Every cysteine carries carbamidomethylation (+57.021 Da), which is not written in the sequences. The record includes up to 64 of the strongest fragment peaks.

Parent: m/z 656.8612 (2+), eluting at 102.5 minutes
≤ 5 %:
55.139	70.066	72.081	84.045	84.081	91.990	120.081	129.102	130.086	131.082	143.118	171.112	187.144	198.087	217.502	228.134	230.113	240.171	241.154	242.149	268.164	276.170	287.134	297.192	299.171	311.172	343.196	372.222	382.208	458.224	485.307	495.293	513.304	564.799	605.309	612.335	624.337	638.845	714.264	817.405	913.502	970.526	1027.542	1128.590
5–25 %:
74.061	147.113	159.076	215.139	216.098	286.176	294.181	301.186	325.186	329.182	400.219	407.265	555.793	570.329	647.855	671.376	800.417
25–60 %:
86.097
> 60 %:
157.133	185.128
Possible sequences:
  ALTGGIETYLFK [firm]
Error: +0.3 ppm
Intensity explained: 91%
Backbone bonds with an ion: 10 of 11
Protein match: Dihydrolipoyl dehydrogenase (CNAG_07004, J9VKA9)
Residues: 137-148
Neutral mass: 1311.708 Da
Ions assigned:
mz,ion
74.061,Imm-T
84.045,Imm-E-H2O
84.081,Imm-K-NH3
86.097,Imm-L/I
120.081,Imm-F
129.102,y1-H2O
130.086,y1-NH3
131.082,TG-CO internal
143.118,GI-CO internal
147.113,y1
157.133,a2
159.076,TG internal
171.112,GI internal
185.128,b2
187.144,LT-CO internal
198.087,TGG-H2O internal
215.139,LT internal
216.098,TGG internal
228.134,GGI internal
268.164,b3-H2O
276.170,y2-H2O
286.176,b3
294.181,y2
325.186,b4-H2O
329.182,LTGG internal
343.196,b4
372.222,a5
382.208,b5-H2O
400.219,b5
407.265,y3
485.307,a6
495.293,b6-H2O
513.304,b6
555.793,y10-H2O++
564.799,y10++
570.329,y4
612.335,y11-H2O++
624.337,b7-H2O
647.855,precursor-H2O++
671.376,y5
800.417,y6
913.502,y7
970.526,y8
1027.542,y9
1128.590,y10

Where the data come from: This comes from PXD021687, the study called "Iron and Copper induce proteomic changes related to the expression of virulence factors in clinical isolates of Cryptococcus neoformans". organism=Cryptococcus neoformans VNI. Recorded for this sample: strain: clinical isolate 2807 (VNI); material: cytoplasmic protein extract of yeast cells; medium: minimal medium. The peptides come from proteins digested with trypsin. Data were collected on Q Exactive HF.